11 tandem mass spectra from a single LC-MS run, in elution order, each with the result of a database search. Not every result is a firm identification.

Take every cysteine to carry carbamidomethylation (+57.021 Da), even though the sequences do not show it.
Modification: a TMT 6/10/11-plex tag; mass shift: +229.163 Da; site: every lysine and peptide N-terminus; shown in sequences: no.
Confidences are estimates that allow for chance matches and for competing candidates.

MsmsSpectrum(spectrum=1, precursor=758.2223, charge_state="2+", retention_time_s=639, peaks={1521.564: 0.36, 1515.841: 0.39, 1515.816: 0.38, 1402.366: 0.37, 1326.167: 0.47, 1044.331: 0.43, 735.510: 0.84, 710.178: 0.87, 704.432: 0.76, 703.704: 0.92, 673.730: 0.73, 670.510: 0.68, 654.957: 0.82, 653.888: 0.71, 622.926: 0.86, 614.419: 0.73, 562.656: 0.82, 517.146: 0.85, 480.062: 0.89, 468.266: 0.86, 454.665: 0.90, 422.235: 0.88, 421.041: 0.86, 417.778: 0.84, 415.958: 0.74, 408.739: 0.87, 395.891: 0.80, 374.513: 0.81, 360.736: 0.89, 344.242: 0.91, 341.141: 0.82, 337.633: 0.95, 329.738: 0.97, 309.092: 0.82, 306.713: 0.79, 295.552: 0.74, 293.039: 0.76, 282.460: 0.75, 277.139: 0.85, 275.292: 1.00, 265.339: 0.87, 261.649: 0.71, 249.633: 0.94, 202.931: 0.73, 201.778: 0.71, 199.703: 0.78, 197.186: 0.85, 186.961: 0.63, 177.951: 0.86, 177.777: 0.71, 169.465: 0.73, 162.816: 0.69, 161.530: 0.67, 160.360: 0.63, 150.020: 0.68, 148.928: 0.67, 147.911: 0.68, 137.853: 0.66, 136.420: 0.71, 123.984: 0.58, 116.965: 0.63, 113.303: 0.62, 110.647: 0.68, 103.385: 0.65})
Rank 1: unidentified
Neutral mass: 1514.430 Da

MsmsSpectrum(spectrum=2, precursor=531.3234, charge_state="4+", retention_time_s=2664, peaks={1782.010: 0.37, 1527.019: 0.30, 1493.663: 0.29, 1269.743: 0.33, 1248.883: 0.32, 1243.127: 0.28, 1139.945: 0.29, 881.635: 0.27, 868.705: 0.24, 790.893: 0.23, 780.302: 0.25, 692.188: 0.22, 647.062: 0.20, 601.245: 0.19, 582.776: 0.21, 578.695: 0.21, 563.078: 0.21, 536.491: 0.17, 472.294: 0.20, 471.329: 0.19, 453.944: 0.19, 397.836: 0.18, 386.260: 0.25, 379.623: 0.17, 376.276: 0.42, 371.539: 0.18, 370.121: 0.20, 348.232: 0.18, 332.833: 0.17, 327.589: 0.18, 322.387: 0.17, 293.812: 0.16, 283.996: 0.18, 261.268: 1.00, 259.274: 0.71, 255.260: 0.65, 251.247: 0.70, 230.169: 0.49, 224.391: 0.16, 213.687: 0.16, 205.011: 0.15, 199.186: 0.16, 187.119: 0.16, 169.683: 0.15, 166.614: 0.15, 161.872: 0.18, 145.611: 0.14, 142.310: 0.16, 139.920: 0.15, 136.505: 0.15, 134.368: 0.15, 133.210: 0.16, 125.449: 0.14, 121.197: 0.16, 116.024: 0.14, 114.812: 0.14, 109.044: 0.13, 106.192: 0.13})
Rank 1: no reliable match
Neutral mass: 2121.264 Da

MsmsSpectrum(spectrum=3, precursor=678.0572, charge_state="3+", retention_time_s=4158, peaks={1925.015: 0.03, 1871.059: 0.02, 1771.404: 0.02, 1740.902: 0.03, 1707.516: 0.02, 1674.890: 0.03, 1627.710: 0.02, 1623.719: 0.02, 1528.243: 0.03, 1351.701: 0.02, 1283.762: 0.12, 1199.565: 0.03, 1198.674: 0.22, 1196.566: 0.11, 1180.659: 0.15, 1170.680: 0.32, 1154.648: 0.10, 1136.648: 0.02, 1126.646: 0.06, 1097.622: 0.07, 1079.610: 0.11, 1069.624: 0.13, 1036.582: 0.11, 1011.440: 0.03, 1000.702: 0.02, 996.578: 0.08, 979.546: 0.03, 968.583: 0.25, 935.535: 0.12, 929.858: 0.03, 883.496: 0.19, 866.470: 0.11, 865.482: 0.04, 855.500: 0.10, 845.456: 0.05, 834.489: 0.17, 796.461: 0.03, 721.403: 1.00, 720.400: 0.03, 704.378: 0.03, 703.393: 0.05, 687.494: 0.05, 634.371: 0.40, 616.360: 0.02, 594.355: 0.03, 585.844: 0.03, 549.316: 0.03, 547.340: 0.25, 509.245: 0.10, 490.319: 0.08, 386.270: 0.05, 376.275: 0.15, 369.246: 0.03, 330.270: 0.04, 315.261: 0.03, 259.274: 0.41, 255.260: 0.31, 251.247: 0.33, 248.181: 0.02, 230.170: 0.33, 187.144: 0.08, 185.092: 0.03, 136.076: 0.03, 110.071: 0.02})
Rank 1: none found
Neutral mass: 2031.150 Da

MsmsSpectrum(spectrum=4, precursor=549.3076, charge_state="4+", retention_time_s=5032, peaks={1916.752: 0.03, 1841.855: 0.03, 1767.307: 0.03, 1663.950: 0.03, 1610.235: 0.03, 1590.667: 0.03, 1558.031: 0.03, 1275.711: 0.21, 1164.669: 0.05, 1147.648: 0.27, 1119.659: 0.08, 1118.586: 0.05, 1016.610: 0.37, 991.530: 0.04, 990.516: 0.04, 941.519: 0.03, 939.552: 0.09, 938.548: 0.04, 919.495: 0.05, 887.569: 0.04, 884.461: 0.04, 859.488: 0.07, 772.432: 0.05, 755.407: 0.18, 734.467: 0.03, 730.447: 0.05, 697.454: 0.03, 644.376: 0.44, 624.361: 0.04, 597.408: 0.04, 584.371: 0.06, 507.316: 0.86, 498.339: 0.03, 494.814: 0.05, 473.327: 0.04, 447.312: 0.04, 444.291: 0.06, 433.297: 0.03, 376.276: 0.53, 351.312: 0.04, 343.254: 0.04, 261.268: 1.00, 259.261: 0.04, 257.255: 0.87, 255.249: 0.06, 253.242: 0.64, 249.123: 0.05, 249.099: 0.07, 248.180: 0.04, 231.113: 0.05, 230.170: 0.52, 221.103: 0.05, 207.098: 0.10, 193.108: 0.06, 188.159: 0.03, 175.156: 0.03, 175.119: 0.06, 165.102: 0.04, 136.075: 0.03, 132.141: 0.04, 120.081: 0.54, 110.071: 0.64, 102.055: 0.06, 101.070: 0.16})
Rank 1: no reliable match
Neutral mass: 2193.201 Da

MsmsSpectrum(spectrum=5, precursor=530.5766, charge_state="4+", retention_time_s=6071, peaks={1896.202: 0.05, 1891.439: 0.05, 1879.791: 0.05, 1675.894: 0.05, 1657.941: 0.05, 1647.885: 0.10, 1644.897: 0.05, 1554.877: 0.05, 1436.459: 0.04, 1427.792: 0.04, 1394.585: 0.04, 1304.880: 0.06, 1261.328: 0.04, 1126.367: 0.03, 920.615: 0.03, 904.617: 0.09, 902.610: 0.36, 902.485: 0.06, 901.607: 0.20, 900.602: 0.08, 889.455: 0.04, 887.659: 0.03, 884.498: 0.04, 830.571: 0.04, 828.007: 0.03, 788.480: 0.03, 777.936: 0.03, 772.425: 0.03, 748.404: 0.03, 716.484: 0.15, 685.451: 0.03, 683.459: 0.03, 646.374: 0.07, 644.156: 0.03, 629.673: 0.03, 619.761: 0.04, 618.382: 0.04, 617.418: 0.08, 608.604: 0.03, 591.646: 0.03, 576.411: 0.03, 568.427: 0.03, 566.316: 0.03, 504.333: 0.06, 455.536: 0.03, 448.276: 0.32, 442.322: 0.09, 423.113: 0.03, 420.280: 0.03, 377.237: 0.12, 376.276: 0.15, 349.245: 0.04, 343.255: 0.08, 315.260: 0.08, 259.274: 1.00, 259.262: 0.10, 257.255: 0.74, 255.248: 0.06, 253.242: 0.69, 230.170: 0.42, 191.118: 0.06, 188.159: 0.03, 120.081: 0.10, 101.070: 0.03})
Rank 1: FAPTQDRDLLKK - likely
Neutral mass: 2118.277 Da
Identified fragments: 230.170 = intact tag; 448.276 = b2; 376.276 = y1; 377.237 = b1; 120.081 = imm F; 646.374 = b4; 889.455 = b6; 349.245 = a1; 618.382 = a4; 828.007 = y10-NH3(2+); 101.070 = imm Q; 420.280 = a2

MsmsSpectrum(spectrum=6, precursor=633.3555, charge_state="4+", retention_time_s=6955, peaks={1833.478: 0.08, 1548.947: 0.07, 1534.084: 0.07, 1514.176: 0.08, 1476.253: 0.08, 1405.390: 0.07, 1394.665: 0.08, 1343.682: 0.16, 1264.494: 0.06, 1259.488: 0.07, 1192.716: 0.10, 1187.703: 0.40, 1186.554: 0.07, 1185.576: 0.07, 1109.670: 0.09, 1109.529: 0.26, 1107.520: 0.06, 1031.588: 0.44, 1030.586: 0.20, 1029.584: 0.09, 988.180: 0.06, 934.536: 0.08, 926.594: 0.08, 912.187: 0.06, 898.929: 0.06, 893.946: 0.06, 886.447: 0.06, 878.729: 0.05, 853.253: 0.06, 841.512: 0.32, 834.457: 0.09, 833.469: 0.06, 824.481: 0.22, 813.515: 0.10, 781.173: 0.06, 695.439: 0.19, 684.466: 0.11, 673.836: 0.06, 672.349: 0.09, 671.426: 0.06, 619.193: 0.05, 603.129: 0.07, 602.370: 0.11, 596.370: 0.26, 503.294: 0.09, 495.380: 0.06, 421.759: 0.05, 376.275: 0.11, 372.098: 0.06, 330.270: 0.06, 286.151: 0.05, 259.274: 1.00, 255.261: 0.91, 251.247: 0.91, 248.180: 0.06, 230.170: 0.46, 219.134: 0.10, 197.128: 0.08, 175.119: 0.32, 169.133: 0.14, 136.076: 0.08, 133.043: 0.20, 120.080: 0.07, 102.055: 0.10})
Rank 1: RINVELCNDPVMKSLQR - very likely
Modifications: only the fixed ones; Error: +0.1 ppm; Protein: Tektin (MGAL_10B037938, A0A8B6HQ37); Neutral mass: 2529.393 Da
Identified fragments: 230.170 = intact tag; 1187.703 = y8; 175.119 = y1; 841.512 = b5; 596.370 = b3-NH3; 824.481 = b5-NH3; 133.043 = imm C(cam); 695.439 = b4-NH3; 1343.682 = b9; 102.055 = imm E; 813.515 = a5; 503.294 = y4; 672.349 = b9(2+); 286.151 = y2-NH3

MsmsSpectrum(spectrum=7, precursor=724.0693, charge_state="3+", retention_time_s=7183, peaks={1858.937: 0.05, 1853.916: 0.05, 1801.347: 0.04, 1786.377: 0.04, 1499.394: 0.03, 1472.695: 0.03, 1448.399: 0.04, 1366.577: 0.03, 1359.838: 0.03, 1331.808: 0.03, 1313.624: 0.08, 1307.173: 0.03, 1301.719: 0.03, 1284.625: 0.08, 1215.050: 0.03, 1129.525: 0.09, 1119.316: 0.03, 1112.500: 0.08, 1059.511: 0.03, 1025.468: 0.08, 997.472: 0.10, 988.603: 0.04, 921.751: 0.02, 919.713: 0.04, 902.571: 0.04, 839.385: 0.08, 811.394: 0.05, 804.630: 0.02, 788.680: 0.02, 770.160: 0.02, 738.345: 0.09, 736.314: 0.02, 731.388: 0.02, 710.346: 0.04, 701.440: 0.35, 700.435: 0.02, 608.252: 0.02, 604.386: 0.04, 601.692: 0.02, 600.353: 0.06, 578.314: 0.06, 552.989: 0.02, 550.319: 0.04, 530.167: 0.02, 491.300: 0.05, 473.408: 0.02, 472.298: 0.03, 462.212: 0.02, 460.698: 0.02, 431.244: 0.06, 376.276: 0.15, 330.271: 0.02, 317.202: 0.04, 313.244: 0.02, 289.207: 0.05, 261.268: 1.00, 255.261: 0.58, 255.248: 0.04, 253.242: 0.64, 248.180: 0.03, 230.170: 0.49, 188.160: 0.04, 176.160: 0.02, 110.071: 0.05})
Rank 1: none found
Neutral mass: 2169.186 Da

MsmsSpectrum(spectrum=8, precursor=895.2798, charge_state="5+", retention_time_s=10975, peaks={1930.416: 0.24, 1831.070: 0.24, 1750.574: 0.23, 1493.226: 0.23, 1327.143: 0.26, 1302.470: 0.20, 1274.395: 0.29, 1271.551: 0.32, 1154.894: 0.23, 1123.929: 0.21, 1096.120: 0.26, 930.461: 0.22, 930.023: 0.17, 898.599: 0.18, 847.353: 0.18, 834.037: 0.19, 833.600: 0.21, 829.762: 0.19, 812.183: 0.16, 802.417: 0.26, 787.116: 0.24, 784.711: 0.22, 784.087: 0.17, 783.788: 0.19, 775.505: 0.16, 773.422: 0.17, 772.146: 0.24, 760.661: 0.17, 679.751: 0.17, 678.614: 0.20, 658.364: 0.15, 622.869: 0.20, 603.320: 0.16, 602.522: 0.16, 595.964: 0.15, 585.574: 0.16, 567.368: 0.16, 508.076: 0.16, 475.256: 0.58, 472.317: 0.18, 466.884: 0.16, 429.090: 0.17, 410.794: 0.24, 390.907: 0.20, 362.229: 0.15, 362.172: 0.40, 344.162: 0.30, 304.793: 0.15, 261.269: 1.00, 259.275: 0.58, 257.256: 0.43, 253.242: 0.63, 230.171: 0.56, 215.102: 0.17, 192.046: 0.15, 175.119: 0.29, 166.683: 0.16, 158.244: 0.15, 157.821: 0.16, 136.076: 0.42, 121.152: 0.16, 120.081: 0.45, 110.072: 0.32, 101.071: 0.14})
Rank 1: none found
Neutral mass: 4471.363 Da

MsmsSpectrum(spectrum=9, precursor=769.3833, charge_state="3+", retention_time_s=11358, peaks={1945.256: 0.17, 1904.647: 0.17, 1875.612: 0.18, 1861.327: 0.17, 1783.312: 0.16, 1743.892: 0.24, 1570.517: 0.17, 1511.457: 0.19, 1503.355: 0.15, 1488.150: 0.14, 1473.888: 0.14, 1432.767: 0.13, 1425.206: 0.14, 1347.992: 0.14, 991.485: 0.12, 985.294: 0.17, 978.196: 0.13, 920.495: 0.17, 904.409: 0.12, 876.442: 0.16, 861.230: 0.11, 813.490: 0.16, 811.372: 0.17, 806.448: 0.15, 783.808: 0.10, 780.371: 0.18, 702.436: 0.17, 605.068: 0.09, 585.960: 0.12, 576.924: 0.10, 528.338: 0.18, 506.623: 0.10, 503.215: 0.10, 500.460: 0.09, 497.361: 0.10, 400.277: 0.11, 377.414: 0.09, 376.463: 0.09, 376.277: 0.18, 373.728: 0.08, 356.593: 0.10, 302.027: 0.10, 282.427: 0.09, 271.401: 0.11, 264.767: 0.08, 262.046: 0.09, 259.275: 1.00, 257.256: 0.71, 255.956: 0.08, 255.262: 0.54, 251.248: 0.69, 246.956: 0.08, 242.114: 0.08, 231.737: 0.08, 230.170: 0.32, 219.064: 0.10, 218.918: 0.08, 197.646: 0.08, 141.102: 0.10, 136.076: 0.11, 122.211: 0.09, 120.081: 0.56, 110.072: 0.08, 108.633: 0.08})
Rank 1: VAQMFNFTFDPNCEK - very likely
Modifications: only the fixed ones; Error: +0.2 ppm; Protein: UNC-45/Cro1/She4 central domain-containing protein (MGAL_10B026981, A0A8B6ECI2); Neutral mass: 2305.128 Da
Identified fragments: 120.081 = imm F; 230.170 = intact tag; 376.277 = y1; 528.338 = b3; 920.495 = b6; 876.442 = y5; 806.448 = b5; 991.485 = y6; 400.277 = b2

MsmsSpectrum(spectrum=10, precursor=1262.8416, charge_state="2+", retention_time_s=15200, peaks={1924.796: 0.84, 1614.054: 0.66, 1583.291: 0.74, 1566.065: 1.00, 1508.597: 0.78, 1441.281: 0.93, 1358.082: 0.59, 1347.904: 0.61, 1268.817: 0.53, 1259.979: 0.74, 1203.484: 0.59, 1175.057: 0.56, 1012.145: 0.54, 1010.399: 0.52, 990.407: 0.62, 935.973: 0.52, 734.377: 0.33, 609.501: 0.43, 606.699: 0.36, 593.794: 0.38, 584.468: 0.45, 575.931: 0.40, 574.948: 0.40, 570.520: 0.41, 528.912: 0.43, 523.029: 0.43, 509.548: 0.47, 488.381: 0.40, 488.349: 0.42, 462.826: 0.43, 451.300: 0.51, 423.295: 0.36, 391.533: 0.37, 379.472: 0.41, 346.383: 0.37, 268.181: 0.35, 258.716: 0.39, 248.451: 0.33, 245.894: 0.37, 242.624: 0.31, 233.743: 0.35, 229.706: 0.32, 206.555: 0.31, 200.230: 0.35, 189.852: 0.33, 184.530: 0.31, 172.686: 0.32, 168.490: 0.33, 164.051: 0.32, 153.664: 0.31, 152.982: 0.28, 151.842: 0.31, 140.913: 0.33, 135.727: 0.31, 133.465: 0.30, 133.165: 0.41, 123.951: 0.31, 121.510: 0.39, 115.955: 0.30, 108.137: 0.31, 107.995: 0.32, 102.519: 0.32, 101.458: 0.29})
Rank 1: unassigned
Neutral mass: 2523.669 Da

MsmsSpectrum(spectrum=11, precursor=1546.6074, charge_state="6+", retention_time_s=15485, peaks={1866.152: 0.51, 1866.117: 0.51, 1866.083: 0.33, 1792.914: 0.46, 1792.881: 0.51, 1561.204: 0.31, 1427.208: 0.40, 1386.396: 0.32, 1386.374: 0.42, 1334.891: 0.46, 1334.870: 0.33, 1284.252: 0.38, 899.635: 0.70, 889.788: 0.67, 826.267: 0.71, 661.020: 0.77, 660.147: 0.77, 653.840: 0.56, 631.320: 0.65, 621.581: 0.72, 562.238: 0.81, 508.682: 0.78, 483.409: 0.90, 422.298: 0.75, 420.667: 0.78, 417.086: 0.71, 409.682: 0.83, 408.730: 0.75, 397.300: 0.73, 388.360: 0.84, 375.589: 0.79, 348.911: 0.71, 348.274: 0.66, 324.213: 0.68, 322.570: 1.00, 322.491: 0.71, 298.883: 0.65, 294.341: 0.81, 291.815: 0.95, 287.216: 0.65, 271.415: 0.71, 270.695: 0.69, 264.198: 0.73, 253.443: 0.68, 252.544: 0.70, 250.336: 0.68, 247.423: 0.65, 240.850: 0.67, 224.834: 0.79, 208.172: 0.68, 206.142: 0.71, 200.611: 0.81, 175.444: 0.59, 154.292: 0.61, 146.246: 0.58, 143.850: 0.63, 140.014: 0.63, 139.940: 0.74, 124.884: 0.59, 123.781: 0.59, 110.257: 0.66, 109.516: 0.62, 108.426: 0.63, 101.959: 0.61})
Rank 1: no confident match
Neutral mass: 9273.601 Da

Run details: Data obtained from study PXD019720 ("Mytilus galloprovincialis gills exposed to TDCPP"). The sample derives from Mytilus galloprovincialis. Recorded for this sample: run type: fraction series; material: gills; mixed conditions: control, solvent control (acetone) and TDCPP 10 µg/L at 7 and 28 days; extract: high pH reversed-phase peptide fraction; fraction: fraction 7. Proteins were subjected to digestion with trypsin. MS instrument: LTQ Orbitrap Elite.